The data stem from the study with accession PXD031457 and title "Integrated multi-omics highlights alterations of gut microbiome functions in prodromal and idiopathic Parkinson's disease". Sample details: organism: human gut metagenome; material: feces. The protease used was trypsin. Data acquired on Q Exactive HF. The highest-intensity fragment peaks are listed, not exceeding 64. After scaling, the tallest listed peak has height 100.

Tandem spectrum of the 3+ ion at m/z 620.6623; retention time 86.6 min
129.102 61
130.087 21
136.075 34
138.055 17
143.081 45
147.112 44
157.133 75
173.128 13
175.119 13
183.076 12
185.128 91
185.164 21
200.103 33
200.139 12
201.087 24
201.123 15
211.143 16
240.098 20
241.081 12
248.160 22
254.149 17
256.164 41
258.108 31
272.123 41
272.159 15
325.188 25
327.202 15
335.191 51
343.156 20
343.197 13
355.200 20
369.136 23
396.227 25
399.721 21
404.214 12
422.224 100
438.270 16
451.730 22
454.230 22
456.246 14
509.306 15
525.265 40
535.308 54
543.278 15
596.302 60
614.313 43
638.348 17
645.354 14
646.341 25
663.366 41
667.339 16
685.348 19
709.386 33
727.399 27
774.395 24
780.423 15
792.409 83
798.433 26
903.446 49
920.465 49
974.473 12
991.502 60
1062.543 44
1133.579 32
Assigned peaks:
422.224,y4
185.128,b2
792.409,y7
157.133,a2
129.102,y1-H2O
596.302,b7-H2O
991.502,y9
535.308,y5
335.191,y3
903.446,y8-NH3
920.465,y8
143.081,int. AA
147.112,y1
1062.543,y10
614.313,b7
272.123,int. AAE
663.366,y6
256.164,b3
200.103,int. AQ
709.386,b8-H2O
1133.579,y11
258.108,int. QE
727.399,b8
798.433,b9
646.341,y6-NH3
201.087,int. AE
774.395,y7-H2O
451.730,y8-H2O++
248.160,y2
130.087,y1-NH3
343.156,int. AAAE
240.098,int. QE-H2O
254.149,int. ASL-H2O
201.123,int. SL
327.202,b4
780.423,b9-H2O
272.159,int. ASL
645.354,y6-H2O
456.246,b5
173.128,int. SL-CO
343.197,int. ASLA
974.473,y9-NH3
404.214,y4-H2O
183.076,int. AE-H2O
Interpretation: LAAAEASLAAAQEQLSSTK - 99%
Modifications: none | Chemical formula: C78H134N22O30 | Bonds covered: 16 of 18 | Residues the ladder does not order: L1-A2, A6-S7